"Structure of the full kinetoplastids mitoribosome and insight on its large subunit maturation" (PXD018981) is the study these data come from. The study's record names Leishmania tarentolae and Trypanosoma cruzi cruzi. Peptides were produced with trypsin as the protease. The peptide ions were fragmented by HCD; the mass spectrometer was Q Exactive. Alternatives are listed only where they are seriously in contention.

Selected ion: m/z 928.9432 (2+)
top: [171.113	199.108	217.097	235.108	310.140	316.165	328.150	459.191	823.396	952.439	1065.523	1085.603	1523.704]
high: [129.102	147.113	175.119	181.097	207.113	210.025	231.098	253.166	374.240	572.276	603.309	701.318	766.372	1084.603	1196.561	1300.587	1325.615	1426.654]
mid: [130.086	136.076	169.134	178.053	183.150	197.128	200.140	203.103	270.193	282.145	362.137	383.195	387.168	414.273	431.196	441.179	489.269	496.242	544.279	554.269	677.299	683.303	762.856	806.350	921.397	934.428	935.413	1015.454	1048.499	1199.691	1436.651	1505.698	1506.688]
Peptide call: FSVPTEMLEGYNDNIK
Chance of being right: 99%
Molecular formula: C82H125N19O28S
Monoisotopic mass: 1855.8662 Da
Intensity explained: 78%
Bond coverage: 13 of 15
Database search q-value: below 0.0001
Taxon: Leishmania tarentolae
Order not fixed by the main ion series: F1-S2, N14-I15
Ions assigned: 823.40 (y_7) | 1523.70 (y_13) | 328.15 (int(PTE)) | 952.44 (y_8) | 1065.52 (y_9) | 235.11 (b_2) | 459.19 (int(PTEM)) | 217.10 (b_2-H2O) | 171.11 (int(PT-CO)) | 199.11 (int(PT)) | 310.14 (int(PTE-H2O)) | 316.17 (b_3-H2O) | 1196.56 (y_10) | 603.31 (y_5) | 1325.62 (y_11) | 207.11 (a_2) | 181.10 (int(PT-H2O)) | 1426.65 (y_12) | 147.11 (y_1) | 701.32 (int(PTEMLE)) | 572.28 (int(PTEML)) | 374.24 (y_3) | 766.37 (y_6) | 231.10 (int(TE)) | 129.10 (y_1-H2O) | 136.08 (Y immonium) | 130.09 (y_1-NH3) | 431.20 (int(MLEG)) | 1506.69 (y_13-NH3) | 934.43 (y_8-H2O) | 489.27 (y_4) | 935.41 (y_8-NH3) | 197.13 (int(VP)) | 169.13 (int(VP-CO)) | 362.14 (int(TEM)) | 1505.70 (y_13-H2O) | 1048.50 (y_9-NH3) | 203.10 (int(TE-CO))